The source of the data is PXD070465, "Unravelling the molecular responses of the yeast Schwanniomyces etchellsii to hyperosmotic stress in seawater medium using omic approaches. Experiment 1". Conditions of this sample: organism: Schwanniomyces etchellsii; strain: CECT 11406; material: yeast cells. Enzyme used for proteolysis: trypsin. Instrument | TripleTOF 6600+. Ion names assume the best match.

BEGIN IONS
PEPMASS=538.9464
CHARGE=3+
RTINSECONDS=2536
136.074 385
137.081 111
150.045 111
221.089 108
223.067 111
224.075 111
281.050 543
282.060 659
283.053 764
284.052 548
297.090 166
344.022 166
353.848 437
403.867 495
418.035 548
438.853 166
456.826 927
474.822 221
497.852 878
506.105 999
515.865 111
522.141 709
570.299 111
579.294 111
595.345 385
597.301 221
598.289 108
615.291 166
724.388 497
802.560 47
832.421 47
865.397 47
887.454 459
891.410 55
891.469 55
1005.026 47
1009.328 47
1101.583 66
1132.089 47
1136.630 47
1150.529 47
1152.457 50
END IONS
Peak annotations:
595.345: y5+
724.388: y6+
887.454: y7+
1101.583: y9+
136.074: imm Y
Sequence: EAALETLYEFITSK
Match confidence: fairly confident, 90%
Elemental formula: C74H115N15O25
Theoretical neutral mass: 1613.8189 Da
Precursor error: -0.9 ppm
Intensity explained: 15%
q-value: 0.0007
Order taken from the database: E1-E5, T6-L7, F10-K14